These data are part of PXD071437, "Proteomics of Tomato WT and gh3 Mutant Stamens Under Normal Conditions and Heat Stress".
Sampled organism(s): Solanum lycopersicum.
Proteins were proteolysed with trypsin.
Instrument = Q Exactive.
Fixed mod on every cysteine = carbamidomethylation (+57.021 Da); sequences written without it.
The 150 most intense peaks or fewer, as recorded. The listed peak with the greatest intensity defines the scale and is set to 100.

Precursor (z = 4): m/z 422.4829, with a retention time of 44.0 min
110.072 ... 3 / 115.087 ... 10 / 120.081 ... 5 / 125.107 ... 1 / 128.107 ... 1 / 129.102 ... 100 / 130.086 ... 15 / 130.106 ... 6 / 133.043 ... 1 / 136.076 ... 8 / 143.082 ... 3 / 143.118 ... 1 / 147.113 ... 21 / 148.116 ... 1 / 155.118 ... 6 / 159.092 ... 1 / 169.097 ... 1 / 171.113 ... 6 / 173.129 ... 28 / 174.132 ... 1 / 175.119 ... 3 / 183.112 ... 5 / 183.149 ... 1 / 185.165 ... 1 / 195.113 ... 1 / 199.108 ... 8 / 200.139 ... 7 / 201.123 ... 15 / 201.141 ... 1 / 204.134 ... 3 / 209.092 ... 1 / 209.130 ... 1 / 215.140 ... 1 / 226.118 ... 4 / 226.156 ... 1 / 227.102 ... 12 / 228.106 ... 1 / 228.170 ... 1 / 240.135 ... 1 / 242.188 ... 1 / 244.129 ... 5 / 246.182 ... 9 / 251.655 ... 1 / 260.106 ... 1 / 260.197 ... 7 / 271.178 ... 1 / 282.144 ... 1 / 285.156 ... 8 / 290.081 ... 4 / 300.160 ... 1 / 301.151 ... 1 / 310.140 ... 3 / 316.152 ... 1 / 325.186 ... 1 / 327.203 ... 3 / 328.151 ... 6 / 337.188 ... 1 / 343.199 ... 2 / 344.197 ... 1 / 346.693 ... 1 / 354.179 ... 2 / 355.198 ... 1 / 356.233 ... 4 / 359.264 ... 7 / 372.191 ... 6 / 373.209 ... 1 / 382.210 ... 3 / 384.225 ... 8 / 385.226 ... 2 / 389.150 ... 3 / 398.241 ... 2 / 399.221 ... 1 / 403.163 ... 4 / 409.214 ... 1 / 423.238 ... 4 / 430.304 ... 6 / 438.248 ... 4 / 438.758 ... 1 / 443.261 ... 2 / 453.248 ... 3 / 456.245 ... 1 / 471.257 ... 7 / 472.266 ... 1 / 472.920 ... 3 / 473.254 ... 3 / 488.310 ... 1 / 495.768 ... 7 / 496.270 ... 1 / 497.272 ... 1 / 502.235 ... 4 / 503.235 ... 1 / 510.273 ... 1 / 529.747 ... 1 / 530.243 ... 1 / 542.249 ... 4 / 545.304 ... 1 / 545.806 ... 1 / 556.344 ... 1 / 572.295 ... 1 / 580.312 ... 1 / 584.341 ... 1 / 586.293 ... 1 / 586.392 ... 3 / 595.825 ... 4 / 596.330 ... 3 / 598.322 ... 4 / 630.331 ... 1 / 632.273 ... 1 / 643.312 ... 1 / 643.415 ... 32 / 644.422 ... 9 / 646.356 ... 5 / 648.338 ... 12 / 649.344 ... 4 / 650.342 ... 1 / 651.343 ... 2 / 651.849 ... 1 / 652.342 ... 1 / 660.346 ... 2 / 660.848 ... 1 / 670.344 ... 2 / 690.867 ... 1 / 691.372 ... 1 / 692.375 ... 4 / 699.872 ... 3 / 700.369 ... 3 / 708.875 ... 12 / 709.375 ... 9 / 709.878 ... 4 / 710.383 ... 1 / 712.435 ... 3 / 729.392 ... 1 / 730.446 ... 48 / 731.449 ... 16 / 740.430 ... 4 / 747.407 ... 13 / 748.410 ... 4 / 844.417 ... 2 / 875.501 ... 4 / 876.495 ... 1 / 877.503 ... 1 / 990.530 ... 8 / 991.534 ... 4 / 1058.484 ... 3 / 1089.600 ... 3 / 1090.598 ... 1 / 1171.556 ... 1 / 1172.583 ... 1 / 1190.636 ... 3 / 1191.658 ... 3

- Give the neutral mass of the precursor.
  1685.902 Da, where the mass equals 4 times (m/z − 1.00728).

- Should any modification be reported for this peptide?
  None.

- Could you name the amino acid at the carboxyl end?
  It is lysine (K).

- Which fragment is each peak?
  147.11 → y1 +K
246.18 → y2 +V
359.26 → y3 +I
488.31 → y4 +E
648.34 → y5 +C
747.41 → y6 +V
875.50 → y7 +K
990.53 → y8 +D
495.77 → y8 2+
1089.60 → y9 +V
545.30 → y9 2+
1190.64 → y10 +T
595.83 → y10 2+
660.35 → y11 2+ +E
708.88 → y12 2+ +P
472.92 → y12 3+
143.08 → b2 +AA
271.18 → b3 +K
598.32 → b6 +PET
129.10 → y1-H2O
130.09 → y1-NH3
228.17 → y2-H2O
630.33 → y5-H2O
729.39 → y6-H2O
651.34 → y11-H2O 2+
699.87 → y12-H2O 2+
240.14 → b5-H2O 2+
580.31 → b6-H2O
115.09 → a2
310.14 → int(PET-H2O)
316.15 → int(TVD)
328.15 → int(PET)
337.19 → int(KPE-H2O)
343.20 → int(VDK)
355.20 → int(KPE)
389.15 → int(VCE)
403.16 → int(CEI)
456.25 → int(KPET)
502.24 → int(VCEI)
542.25 → int(PETVD)
670.34 → int(PETVDK)
133.04 → immonium C(cam)
130.11 → y1-H2O iso1
148.12 → y1 iso1
473.25 → y12 3+ iso1
496.27 → y8 2+ iso1
503.24 → int(VCEI) iso1
545.81 → y9 2+ iso1
596.33 → y10 2+ iso1
649.34 → y5 iso1
650.34 → y5 iso2
651.85 → y11-H2O 2+ iso1
660.85 → y11 2+ iso1
700.37 → y12-H2O 2+ iso1
709.38 → y12 2+ iso1
709.88 → y12 2+ iso2
710.38 → y12 2+ iso3
748.41 → y6 iso1
991.53 → y8 iso1
1090.60 → y9 iso1

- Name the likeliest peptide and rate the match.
  AAKPETVDKVCEIVK
Match probability: 99%